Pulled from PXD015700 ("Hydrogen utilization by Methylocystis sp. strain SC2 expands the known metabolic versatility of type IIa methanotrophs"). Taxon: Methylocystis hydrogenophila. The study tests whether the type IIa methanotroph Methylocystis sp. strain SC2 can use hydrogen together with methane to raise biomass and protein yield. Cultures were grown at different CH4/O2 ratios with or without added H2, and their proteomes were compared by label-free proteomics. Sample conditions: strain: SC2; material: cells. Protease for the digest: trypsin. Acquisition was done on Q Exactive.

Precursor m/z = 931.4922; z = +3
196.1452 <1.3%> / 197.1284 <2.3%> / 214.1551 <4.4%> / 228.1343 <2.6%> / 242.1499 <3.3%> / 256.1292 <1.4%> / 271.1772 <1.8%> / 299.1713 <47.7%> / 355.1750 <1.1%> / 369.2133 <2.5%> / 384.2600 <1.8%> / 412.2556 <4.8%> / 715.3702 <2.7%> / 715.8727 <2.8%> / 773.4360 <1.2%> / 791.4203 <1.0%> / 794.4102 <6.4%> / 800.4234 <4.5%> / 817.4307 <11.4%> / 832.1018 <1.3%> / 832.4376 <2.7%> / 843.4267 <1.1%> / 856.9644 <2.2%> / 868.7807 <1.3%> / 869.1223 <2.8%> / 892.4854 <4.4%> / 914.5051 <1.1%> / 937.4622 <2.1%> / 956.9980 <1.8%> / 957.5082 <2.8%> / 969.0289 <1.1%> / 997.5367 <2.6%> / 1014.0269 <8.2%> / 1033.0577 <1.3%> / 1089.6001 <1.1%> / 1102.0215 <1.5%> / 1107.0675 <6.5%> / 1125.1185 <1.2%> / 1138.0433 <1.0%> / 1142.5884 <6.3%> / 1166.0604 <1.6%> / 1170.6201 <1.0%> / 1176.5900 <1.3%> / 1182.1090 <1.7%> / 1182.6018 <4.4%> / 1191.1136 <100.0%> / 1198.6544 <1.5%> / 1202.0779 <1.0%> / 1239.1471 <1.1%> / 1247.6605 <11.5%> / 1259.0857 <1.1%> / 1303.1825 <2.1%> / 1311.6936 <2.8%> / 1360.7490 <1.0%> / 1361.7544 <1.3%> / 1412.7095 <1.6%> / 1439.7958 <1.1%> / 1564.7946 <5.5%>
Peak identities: y6 at 817.4307 | y9 +PFD at 1176.5900 | y11++ +PR at 715.3702 | y13++ +GL at 800.4234 | y14++ +L at 856.9644 | y15++ +A at 892.4854 | y16++ +E at 956.9980 | y17++ +N at 1014.0269 | y18++ +W at 1107.0675 | y19++ +A at 1142.5884 | y20++ +P at 1191.1136 | y21++ +L at 1247.6605 | y21+++ at 832.1018 | y22++ +Q at 1311.6936 | b3 +AVQ at 299.1713 | b4 +L at 412.2556 | y11-NH3 at 1412.7095 | y13-H2O++ at 791.4203 | y20-H2O++ at 1182.1090 | y20-NH3++ at 1182.6018 | y21-NH3++ at 1239.1471 | a3 at 271.1772 | a4 at 384.2600 | QL-CO internal at 214.1551 | VQ internal at 228.1343 | QL internal at 242.1499 | PAW internal at 355.1750 | y11++ M+1 at 715.8727 | y21+++ M+1 at 832.4376 | y16++ M+1 at 957.5082
First choice: AVQLPAWNEALGLPRPFDQQWSLR [0.99]
Modified residues: none
Precursor mass error: -0.4 ppm
Bonds covered: 13 of 23
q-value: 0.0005
Order taken from the database: A1-V2, G12-L13, P14-R15, P16-D18, Q19-R24